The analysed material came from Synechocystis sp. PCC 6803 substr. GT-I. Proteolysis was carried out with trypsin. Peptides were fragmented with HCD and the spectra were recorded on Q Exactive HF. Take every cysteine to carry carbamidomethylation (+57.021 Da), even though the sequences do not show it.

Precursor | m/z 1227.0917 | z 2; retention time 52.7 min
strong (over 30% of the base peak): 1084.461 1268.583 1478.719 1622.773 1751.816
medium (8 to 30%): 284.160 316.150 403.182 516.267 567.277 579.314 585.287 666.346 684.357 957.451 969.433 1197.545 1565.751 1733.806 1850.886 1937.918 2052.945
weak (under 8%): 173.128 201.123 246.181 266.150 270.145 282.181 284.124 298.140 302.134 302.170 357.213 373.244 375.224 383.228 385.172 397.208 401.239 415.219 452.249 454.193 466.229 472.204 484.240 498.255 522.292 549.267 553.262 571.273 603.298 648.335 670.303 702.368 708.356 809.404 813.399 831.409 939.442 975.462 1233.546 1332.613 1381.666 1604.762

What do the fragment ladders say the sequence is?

The 2+ precursor at m/z 1227.0917 corresponds to a neutral mass of 2452.169 Da.

The y ions, taken from the C-terminus, build up from water plus a proton (19.018):
y2 246.181: +227.163 = a gap that may be K + V (this step gives no order)
y3 375.224: +129.043 = E
y4 522.292: +147.068 = F
y5 579.314: +57.022 = G
y6 708.356: +129.042 = E
y7 809.404: +101.048 = T
y8 969.433: +160.029 = C(+57.02)
y9 1084.461: +115.028 = D
y10 1197.545: +113.084 = L/I
y11 1268.583: +71.038 = A
y12 1381.666: +113.083 = L/I
y13 1478.719: +97.053 = P
y14 1565.751: +87.032 = S
y15 1622.773: +57.022 = G
y16 1751.816: +129.043 = E
y17 1850.886: +99.070 = V
y18 1937.918: +87.032 = S
y19 2052.945: +115.027 = D
From: last y ion; to: whole peptide (MH+); difference: 400.23 = a stretch that the mass alone does not identify

b series, N-terminal end first, starting from the mass of a proton (1.007):
b2 201.123: +200.116 = a gap that may be L/I + S, or T + V (this step gives no order)
b3 302.170: +101.047 = T
b4 401.239: +99.069 = V
b5 516.267: +115.028 = D
b6 603.298: +87.031 = S
b7 702.368: +99.070 = V
b8 831.409: +129.041 = E
b10 975.462: +144.053 = a gap that may be G + S (this step gives no order)

Together the steps give [200.116]TVDSVEGSPLALDCTEGFE[227.163], with each open stretch written as its mass. Leu and Ile weigh the same, so both are written L.

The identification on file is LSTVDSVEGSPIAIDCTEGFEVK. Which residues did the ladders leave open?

LS weighs 200.116, for the gap of 200.116.
VK weighs 227.163, for the gap of 227.163.
Calculated mass 2452.168 Da; observed 2452.169 Da.

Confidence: confident, 99%
Annotation:
a2 173.128
b2 201.123
y2 246.181
internal PIA 282.181
internal VDS-18 284.124
b3-18 284.160
internal TVD-18 298.140
internal VDS 302.134
b3 302.170
internal TVD 316.150
y3-18 357.213
a4 373.244
y3 375.224
b4-18 383.228
b4 401.239
internal STVD 403.182
b5-18 498.255
b5 516.267
y4 522.292
y5 579.314
b6-18 585.287
b6 603.298
b7-18 684.357
b7 702.368
y6 708.356
y7 809.404
b8-18 813.399
b8 831.409
b10-18 957.451
y8 969.433
b10 975.462
y9 1084.461
y10 1197.545
y11 1268.583
y12 1381.666
y13 1478.719
y14 1565.751
y15-18 1604.762
y15 1622.773
y16-18 1733.806
y16 1751.816
y17 1850.886
y18 1937.918
y19 2052.945